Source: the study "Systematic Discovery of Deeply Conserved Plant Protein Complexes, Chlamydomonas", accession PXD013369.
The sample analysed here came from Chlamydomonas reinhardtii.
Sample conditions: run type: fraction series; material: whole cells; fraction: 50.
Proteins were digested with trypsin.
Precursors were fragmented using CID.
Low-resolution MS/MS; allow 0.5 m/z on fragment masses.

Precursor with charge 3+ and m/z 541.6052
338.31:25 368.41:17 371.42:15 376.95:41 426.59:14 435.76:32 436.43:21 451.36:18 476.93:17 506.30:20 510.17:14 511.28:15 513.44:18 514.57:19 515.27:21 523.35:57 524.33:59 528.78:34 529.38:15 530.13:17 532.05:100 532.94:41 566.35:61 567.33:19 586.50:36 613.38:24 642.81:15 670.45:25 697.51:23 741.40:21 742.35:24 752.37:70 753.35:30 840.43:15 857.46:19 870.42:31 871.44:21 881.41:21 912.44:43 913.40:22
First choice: KPGSTGAAAEWDIYR as its M+1 isotope
Confidence in the match: strong
PTMs: none | Formula: C72H108N20O23 | Calculated mass: 1620.7896 Da | Explained intensity: 47% | Bond coverage: 6 of 14
Fragment matches: {"y5": 752.37, "y4": 566.35, "y5++": 376.95, "b12++": 586.50, "b11++": 528.78, "b10++": 435.76, "b10": 870.42, "y5 iso1": 753.35, "y2": 338.31, "y12++ or b8": 670.45, "b10 iso1": 871.44, "y6": 881.41, "b9": 741.40, "y4 iso1": 567.33, "y3": 451.36, "y7++": 476.93, "b9++": 371.42, "b6-NH3": 511.28, "b13++": 642.81}